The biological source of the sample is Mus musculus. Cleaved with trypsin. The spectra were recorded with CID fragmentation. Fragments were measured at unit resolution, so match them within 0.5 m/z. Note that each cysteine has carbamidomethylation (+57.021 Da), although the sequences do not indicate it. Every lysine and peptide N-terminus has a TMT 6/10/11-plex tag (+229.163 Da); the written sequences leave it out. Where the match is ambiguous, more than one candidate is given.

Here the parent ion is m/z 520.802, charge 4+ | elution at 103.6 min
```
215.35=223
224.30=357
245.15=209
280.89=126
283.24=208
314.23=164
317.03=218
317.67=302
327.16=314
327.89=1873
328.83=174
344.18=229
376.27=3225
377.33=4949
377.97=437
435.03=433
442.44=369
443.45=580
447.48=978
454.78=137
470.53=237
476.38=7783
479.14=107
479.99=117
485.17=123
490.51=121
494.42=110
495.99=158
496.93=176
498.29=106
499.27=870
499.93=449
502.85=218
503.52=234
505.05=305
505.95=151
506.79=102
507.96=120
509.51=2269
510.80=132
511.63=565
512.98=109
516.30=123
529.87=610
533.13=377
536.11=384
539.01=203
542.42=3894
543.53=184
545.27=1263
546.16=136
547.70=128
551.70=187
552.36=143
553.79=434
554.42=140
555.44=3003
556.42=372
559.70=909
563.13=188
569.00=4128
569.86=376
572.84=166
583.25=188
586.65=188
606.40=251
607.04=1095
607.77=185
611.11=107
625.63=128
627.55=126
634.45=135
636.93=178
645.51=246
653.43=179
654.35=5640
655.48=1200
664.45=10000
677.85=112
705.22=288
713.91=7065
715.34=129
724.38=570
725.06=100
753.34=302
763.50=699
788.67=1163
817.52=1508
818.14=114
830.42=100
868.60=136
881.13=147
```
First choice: VLLVVDEPHTDWAK
Probability: 0.99
Alternative assignments: none close
Mods: only the fixed ones
Calculated mass: 2079.1770 Da
Explained intensity: 72%
From protein: Synapsin-2 (Syn2, Q64332)
Organism: Mus musculus
Measured neutral mass: 2079.179 Da
Order not shown by the fragments: V1-L2, P8-D11
Peak annotations:
y1 376.27
y2 447.48
y7^2 542.42
y8^2 607.04
y9^2 664.45
y10^2 713.91
y10^3 476.38
y11^2 763.50
y11^3 509.51
b2 442.44
b3 555.44
b4 654.35
b4^2 327.89
b5^2 377.33
b7^2 499.27
b11^2 724.38
b12^2 817.52
b3 13C 556.42
b4 13C 655.48